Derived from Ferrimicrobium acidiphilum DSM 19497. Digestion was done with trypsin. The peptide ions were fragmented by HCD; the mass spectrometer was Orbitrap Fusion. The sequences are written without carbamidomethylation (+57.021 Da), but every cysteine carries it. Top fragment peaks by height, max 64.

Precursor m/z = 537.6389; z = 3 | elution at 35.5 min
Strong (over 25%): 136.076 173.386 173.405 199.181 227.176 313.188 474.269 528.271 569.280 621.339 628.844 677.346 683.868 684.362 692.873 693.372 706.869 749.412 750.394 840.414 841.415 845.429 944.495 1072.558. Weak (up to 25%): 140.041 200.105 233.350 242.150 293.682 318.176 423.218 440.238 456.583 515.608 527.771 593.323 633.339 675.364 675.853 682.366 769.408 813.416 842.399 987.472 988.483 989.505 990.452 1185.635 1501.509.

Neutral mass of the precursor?
Result 1609.895 Da; calc: (m/z − 1.00728) × 3.

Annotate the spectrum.
m/z 440.238: y3 +HQR
m/z 569.280: y4 +E
m/z 682.366: y5 +I
m/z 845.429: y6 +Y
m/z 423.218: y6²⁺
m/z 944.495: y7 +V
m/z 1072.558: y8 +Q
m/z 1185.635: y9 +I
m/z 593.323: y9²⁺
m/z 628.844: y10²⁺ +A
m/z 692.873: y11²⁺ +Q
m/z 749.412: y12²⁺ +L
m/z 227.176: b2 +LL
m/z 527.771: y8-H2O²⁺
m/z 528.271: y8-NH3²⁺
m/z 683.868: y11-H2O²⁺
m/z 684.362: y11-NH3²⁺
m/z 199.181: a2
m/z 200.105: int. QA
m/z 242.150: int. LQ
m/z 313.188: int. LQA
m/z 136.076: imm Y
m/z 693.372: y11²⁺ iso1

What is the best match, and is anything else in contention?
LLQAIQVYIEHQR [confident, 99%]

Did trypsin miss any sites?
Zero missed sites.